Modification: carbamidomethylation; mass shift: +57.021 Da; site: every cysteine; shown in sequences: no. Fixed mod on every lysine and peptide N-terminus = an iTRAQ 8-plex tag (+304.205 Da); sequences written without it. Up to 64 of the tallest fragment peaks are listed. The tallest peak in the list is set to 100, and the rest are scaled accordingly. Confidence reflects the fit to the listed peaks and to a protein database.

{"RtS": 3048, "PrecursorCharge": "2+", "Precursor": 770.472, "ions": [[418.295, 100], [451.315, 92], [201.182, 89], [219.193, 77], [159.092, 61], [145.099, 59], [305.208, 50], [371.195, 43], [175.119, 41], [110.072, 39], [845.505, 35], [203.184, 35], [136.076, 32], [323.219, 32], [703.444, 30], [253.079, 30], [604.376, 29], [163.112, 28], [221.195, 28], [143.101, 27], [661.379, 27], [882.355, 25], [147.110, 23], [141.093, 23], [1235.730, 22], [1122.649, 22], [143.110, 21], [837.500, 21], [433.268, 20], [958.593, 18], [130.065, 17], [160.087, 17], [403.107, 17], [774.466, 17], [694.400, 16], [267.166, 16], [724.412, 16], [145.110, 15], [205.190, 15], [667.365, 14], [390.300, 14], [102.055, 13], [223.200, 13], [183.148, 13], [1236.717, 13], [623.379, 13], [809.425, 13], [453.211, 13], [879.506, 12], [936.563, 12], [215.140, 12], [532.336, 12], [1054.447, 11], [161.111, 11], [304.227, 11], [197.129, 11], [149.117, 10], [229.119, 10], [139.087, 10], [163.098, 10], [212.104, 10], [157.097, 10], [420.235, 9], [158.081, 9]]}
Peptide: IWVLTGDK (secure, 99%)
PTMs: only the fixed ones
Chemical formula: C58[13C]14H118N16[15N]2O18
Calculated mass: 1538.9282 Da
Bonds covered: 6 of 7
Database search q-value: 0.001
Protein match: Phospholipid-transporting ATPase (C7M84_004527, A0A3R7T1R5)
Order not shown by the fragments: G6-D7
Peak assignments: 159.092 imm(W), 390.300 a1, 418.295 b1, 451.315 y1, 604.376 b2, 623.379 y3, 703.444 b3, 724.412 y4, 837.500 y5, 936.563 y6, 1122.649 y7

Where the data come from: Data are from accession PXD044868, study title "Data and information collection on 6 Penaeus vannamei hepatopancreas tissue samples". The sample comes from Penaeus vannamei. The sample: material: hepatopancreas; treatment: white spot syndrome virus infection; time: 12 h post infection. Cleavage enzyme: trypsin. The experiment used Q Exactive HF as its mass spectrometer.